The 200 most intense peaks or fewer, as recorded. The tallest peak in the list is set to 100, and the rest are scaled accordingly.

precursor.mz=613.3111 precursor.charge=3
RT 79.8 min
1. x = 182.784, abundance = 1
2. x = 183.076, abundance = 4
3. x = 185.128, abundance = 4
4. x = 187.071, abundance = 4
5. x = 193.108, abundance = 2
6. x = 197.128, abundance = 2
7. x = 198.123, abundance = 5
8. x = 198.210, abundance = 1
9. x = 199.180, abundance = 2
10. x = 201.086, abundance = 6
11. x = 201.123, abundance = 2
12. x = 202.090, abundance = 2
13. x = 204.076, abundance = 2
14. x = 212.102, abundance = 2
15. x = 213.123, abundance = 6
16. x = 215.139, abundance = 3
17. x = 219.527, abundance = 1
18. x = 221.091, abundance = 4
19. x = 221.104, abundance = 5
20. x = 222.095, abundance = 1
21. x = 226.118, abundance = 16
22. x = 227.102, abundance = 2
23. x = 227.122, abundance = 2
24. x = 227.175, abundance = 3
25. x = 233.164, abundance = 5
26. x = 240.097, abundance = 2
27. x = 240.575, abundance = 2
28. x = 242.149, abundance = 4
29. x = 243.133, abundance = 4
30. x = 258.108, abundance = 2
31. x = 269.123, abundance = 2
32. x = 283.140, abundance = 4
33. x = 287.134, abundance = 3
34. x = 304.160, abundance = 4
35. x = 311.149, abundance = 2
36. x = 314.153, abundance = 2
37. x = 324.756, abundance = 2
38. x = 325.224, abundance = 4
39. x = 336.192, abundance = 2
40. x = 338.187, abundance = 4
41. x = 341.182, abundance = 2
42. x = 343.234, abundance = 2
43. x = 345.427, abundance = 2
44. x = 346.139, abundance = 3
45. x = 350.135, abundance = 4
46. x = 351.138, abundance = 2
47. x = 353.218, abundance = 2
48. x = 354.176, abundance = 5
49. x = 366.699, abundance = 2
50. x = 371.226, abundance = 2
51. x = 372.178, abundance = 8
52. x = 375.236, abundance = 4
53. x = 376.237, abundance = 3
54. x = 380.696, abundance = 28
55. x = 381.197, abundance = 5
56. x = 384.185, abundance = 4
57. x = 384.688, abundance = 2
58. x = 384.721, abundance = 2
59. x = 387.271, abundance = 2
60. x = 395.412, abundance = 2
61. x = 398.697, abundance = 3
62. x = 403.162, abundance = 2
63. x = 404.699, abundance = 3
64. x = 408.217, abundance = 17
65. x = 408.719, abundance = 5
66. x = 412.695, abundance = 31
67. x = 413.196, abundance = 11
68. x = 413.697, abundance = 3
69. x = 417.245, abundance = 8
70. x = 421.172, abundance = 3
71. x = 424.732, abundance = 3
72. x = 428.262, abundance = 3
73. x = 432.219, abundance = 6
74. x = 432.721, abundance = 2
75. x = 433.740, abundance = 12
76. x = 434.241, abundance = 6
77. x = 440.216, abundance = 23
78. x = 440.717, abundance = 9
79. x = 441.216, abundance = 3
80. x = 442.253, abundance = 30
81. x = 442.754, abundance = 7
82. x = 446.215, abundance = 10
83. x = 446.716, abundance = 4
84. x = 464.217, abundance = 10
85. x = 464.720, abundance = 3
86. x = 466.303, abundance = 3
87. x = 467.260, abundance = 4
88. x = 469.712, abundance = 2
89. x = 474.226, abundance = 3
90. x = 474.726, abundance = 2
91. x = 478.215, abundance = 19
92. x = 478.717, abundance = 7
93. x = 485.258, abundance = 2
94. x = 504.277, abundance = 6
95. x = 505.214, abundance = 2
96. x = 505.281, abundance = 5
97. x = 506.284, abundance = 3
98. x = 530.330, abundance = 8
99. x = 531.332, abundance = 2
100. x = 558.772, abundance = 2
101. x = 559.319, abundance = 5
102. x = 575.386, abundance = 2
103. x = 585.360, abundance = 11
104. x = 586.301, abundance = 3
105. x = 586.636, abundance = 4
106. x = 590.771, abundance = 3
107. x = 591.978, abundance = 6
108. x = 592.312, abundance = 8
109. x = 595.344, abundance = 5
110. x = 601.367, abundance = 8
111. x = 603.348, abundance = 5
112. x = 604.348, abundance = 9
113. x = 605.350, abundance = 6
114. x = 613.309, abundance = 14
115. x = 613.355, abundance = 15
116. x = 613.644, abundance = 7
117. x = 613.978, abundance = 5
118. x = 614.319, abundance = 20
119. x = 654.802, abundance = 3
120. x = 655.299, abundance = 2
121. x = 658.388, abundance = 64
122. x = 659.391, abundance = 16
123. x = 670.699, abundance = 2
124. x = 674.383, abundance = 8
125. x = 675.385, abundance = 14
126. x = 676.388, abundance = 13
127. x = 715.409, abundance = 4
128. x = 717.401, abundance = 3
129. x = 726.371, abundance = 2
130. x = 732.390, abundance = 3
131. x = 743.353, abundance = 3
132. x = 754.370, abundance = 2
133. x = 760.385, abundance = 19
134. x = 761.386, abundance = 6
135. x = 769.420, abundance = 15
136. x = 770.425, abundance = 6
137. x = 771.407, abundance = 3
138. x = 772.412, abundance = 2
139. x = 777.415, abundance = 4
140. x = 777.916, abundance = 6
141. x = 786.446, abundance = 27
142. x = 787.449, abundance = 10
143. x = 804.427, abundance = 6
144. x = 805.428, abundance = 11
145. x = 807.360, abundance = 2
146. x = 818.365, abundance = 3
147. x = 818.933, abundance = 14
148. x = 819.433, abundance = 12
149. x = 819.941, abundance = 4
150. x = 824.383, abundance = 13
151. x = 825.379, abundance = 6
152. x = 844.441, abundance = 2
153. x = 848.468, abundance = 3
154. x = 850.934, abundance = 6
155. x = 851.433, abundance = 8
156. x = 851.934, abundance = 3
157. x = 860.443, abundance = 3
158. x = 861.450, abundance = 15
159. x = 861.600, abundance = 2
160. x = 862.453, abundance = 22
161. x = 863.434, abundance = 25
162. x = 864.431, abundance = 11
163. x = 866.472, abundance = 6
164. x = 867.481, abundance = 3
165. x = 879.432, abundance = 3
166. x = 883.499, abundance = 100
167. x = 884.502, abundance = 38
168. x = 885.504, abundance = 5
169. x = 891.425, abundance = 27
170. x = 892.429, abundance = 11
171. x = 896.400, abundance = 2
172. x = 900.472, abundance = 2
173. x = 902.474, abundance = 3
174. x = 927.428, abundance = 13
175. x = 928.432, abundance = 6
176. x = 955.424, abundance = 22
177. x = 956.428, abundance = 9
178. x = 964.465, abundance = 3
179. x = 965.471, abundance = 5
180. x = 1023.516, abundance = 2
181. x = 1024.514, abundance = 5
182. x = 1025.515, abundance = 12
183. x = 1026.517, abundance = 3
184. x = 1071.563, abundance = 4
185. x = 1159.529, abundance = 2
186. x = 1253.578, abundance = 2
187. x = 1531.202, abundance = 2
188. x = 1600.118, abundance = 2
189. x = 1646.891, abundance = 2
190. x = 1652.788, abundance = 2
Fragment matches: 304.160 y2 +ER; 417.245 y3 +I; 530.330 y4 +I; 601.367 y5 +A; 658.388 y6 +G; 786.446 y7 +Q; 883.499 y8 +P; 442.253 y8 2+; 1071.563 y10 +GM; 777.415 y14 2+; 850.934 y15 2+ +M[+15.9949]; 221.104 b3 2+ +HM[+15.9949]R; 384.185 b6 2+ +PTQ; 824.383 b7 +G; 412.695 b7 2+; 955.424 b8 +M; 478.215 b8 2+; 590.771 b10 2+ +PQ; 654.802 b12 2+ +GA; 287.134 y2-NH3; 769.420 y7-NH3; 384.721 y7-H2O 2+; 866.472 y8-NH3; 433.740 y8-NH3 2+; 818.933 y15-CH4SO 2+; 212.102 b3-H2O 2+; 311.149 b5-H2O 2+; 760.385 b7-CH4SO; 807.360 b7-NH3; 891.425 b8-CH4SO; 927.428 a8; 591.978 precursor-CH4SO 3+; 613.309 precursor 3+; 185.128 internal AI; 198.123 internal PQ-CO; 199.180 internal II-CO; 215.139 internal IE-CO; 226.118 internal PQ; 227.175 internal II; 242.149 internal GAI; 243.133 internal IE; 283.140 internal PQG; 354.176 internal PQGA; 467.260 internal PQGAI; 227.122 internal PQ 13C; 384.688 b6 2+ 13C; 413.196 b7 2+ 13C; 413.697 b7 2+ 13C2; 434.241 y8-NH3 2+ 13C; 442.754 y8 2+ 13C; 478.717 b8 2+ 13C; 531.332 y4 13C; 592.312 precursor-CH4SO 3+ 13C; 613.644 precursor 3+ 13C; 613.978 precursor 3+ 13C2; 655.299 b12 2+ 13C; 659.391 y6 13C; 761.386 b7-CH4SO 13C; 770.425 y7-NH3 13C; 777.916 y14 2+ 13C; 787.449 y7 13C; 819.433 y15-CH4SO 2+ 13C; 819.941 y15-CH4SO 2+ 13C2; 825.379 b7 13C; 851.433 y15 2+ 13C; 851.934 y15 2+ 13C2; 867.481 y8-NH3 13C; 884.502 y8 13C; 885.504 y8 13C2; 892.429 b8-CH4SO 13C; 928.432 a8 13C; 956.428 b8 13C
Best hit: HM[+15.9949]RPTQGMPQGAIIER [0.99]
Modified residues: oxidation on M2
Error: +1.5 ppm
Share of listed intensity explained: 57%
Protein's organism: Chlorobaculum tepidum
Stretches of unproven order: P4-Q6, E15-R16
Likely co-fragmented peptide: EAYGEAVESLR (2+, m/z 612.30): 201.086 b2; 375.236 y3; 421.172 b4; 504.277 y4; 603.348 y5; 674.383 y6; 860.443 y8; 1023.516 y9

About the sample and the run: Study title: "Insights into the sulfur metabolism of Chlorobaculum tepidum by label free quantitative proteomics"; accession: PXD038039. The biological source of the sample is Chlorobaculum tepidum TLS. Sample conditions: material: whole cell lysate; time: 20 hours post incubation. The digestion used trypsin. The method of fragmentation was HCD.